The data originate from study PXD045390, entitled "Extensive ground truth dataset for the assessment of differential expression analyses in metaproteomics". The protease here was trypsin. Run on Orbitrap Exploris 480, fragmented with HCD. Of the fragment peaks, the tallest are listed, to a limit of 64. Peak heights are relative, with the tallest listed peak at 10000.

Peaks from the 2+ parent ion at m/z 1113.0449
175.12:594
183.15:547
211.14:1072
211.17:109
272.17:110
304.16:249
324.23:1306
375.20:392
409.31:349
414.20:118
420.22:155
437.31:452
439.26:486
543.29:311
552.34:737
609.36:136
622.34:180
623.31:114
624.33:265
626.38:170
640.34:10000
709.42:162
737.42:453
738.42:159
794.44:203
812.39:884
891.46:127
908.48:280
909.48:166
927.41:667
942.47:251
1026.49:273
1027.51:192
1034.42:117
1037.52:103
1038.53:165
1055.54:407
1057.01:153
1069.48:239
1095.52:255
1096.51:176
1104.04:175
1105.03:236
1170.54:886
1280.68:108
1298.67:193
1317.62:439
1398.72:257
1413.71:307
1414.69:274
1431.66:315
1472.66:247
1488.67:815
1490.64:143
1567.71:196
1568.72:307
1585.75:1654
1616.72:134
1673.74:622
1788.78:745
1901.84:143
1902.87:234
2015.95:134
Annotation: y6 640.34, b16 1585.75, b3 324.23, b2 211.14, y12 1170.54, y8 812.39, y15 1488.67, y18 1788.78, b5 552.34, y9 927.41, y17 1673.74, y1 175.12, a2 183.15, int. PLID 439.26, b7 737.42, b4 437.31, y13 1317.62, b10 1055.54, y3 375.20, a4 409.31, y14 1431.66, y5 543.29, b16-17 1568.72, b14 1413.71, b9 908.48, y10 1026.49, int. PLIDGQ 624.33, y11-18 1095.52, y2 304.16, b8 794.44, b13 1298.67, y6-18 622.34, precursor-18^2 1104.04, b10-17 1038.53, a7 709.42, y19 1901.84, b6 609.36, y16 1616.72, b9-17 891.46, y6-17 623.31, b13-18 1280.68
Proposed peptide: LPLIDGQGNFGSVDGDPPAAER
Estimated confidence: very high, 98%
Runners-up: none in contention
Elemental formula: C96H149N27O34 | Calculated mass: 2224.0760 Da | Matched intensity: 88% | Bonds covered: 17 of 21 | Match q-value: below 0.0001 | Precursor neutral mass: 2224.075 Da